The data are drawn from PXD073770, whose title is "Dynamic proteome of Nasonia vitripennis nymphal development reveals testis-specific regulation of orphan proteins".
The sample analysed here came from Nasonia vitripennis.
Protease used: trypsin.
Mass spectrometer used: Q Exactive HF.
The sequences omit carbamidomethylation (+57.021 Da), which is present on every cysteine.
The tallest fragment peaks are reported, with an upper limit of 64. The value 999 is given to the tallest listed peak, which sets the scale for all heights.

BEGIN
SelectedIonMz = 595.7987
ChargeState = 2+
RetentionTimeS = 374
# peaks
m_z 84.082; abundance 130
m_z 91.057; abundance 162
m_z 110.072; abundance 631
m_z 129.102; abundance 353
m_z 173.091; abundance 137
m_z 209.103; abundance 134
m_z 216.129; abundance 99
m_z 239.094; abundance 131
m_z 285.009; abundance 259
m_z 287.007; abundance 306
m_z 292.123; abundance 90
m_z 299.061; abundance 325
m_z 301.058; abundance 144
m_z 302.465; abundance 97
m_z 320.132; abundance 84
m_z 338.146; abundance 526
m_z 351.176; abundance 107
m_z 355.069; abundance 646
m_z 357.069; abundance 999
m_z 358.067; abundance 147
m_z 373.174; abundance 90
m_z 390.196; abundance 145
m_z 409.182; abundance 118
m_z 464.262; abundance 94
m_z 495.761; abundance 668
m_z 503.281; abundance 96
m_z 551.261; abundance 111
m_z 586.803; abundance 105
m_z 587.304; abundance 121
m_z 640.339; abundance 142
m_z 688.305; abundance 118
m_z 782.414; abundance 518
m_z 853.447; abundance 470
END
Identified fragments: {"390.196": "y3 +NEK", "503.281": "y4 +I", "640.339": "y5 +H", "782.414": "y7 +AA", "853.447": "y8 +A", "495.761": "y9++ +H", "338.146": "b3 +AEH", "409.182": "b4 +A", "551.261": "b6 +AA", "688.305": "b7 +H", "129.102": "y1-H2O", "373.174": "y3-NH3", "320.132": "b3-H2O", "173.091": "a2", "586.803": "precursor-H2O++", "209.103": "internal HA", "351.176": "internal HAAA", "84.082": "immonium K-NH3", "110.072": "immonium H", "587.304": "precursor-H2O++ isotope"}
Call: AEHAAAHINEK
Reliability: near certain
Modified residues: none; Elemental formula: C50H79N17O17; Theoretical neutral mass: 1189.5840 Da; Error: -1.0 ppm; Intensity explained: 58%; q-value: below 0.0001; Taxon: Nasonia vitripennis; Measured neutral mass: 1189.583 Da